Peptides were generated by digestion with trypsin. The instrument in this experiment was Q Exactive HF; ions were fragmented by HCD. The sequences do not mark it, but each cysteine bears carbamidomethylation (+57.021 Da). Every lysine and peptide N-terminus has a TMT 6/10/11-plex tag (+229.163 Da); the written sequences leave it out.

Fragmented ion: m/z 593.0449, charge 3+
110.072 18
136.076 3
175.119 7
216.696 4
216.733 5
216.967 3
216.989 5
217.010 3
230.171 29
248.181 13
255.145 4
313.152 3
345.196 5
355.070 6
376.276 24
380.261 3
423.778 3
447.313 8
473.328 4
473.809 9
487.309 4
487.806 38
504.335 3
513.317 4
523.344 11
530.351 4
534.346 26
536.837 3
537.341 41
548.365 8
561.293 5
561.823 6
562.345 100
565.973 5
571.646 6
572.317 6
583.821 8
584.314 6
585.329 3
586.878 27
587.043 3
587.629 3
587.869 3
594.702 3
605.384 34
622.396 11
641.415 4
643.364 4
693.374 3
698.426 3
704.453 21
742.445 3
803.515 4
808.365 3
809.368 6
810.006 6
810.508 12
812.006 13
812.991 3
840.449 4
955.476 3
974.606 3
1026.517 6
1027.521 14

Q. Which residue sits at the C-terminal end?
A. Lysine [K].

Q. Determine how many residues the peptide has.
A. It has 11 residues.

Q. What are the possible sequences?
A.
  KATSQVVAGTK (prob. 0.99)

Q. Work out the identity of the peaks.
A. cleaved tag at 230.171, y1 at 376.276, b3(2+) at 380.261, b4(2+) at 423.778, b5(2+) at 487.806, y3 at 534.346, b6(2+) at 537.341, b7(2+) at 586.878, precursor-18(3+) at 587.043, y4 at 605.384, b8(2+) at 622.396, y5 at 704.453, y6 at 803.515, b5 at 974.606

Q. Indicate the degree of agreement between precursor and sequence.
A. By calculation the m/z is 593.0432, which means an error of +2.9 ppm.